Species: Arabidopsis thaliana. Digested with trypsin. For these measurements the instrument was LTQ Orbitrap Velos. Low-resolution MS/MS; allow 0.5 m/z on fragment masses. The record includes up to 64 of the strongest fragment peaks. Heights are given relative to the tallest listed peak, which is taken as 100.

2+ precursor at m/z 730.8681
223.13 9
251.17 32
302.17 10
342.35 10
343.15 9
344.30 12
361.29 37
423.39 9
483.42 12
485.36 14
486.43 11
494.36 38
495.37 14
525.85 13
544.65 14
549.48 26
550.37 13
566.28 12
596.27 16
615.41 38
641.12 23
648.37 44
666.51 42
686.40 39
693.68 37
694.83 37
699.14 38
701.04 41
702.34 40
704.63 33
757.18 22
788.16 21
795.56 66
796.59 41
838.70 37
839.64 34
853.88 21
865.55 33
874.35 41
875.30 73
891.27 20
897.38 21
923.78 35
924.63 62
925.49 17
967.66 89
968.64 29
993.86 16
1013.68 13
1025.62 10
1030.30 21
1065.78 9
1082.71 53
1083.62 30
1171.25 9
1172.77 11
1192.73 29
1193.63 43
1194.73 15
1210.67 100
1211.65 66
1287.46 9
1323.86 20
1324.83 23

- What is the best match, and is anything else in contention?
  HLQDGDFVLFNR
Est. probability: 0.99

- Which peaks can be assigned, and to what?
  - a2, 223.13
- b2, 251.17
- b3-H2O, 361.29
- b4, 494.36
- b4 iso1, 495.37
- y4, 549.48
- y4 iso1, 550.37
- y5, 648.37
- b6, 666.51
- y6, 795.56
- y6 iso1, 796.59
- y8, 967.66
- y8 iso1, 968.64
- b9, 1025.62
- y9, 1082.71
- y9 iso1, 1083.62
- b10, 1172.77
- y10-H2O, 1192.73
- y10, 1210.67
- y10 iso1, 1211.65
- y11, 1323.86

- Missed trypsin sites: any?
  No site was missed.

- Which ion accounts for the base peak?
  Peak at m/z 1210.67, assigned y10: the last 10 residues (QDGDFVLFNR), charge 1+.

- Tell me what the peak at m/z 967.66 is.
  The m/z 967.66 peak is y8, meaning the last 8 residues (GDFVLFNR), charge 1+.